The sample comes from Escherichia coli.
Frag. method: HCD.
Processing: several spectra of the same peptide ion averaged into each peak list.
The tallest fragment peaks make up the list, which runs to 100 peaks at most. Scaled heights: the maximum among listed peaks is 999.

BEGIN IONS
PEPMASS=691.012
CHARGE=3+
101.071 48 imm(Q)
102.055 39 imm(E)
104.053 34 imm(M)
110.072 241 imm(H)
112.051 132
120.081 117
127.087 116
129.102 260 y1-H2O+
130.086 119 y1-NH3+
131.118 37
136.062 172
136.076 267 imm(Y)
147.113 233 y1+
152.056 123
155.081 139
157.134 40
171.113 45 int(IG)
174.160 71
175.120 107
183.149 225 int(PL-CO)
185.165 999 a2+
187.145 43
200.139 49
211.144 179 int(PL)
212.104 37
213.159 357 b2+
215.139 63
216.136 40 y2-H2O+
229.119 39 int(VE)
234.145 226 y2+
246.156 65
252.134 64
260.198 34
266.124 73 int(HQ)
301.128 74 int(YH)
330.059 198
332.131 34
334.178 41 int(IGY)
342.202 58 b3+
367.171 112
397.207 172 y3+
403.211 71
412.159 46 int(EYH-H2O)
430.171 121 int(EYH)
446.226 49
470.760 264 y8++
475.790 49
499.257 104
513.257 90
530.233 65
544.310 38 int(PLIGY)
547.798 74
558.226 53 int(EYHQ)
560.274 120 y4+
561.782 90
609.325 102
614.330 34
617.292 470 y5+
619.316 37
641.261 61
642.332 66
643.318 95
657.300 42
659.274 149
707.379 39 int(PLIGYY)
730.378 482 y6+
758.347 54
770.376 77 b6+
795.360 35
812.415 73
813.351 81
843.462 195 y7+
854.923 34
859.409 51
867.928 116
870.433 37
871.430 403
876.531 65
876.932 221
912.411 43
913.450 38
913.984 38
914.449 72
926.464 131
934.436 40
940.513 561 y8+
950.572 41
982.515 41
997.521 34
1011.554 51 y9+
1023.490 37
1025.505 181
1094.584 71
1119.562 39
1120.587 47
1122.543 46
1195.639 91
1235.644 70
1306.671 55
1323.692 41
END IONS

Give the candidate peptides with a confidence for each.
LVEYHQM[+15.9949]T[+42.0106]APLIGYYSK [99%]

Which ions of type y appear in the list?
y1, y2, y3, y4, y5, y6, y7, y8 and y9.